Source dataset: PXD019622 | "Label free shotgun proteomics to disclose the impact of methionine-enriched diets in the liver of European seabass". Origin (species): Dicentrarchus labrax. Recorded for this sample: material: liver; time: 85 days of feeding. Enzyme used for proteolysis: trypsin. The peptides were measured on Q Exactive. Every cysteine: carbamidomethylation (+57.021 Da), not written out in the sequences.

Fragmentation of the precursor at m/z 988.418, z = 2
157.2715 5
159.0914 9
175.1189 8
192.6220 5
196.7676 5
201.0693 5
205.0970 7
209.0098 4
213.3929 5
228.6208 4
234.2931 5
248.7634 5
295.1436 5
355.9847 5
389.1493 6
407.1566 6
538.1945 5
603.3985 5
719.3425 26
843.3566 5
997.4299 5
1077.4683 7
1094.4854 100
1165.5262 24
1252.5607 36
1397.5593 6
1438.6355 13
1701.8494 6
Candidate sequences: {"MGFSDWSAPYDSTQGGNR": "90%"}
Molecular formula: C84H118N24O30S; Bonds covered: 7 of 17; Neutral mass: 1974.821 Da
Ions assigned: 159.0914 is imm W | 175.1189 is y1 | 205.0970 is int GF | 407.1566 is int GFSD | 538.1945 is b5 | 719.3425 is y7 | 997.4299 is y9 | 1077.4683 is y10-NH3 | 1094.4854 is y10 | 1165.5262 is y11 | 1252.5607 is y12 | 1438.6355 is y13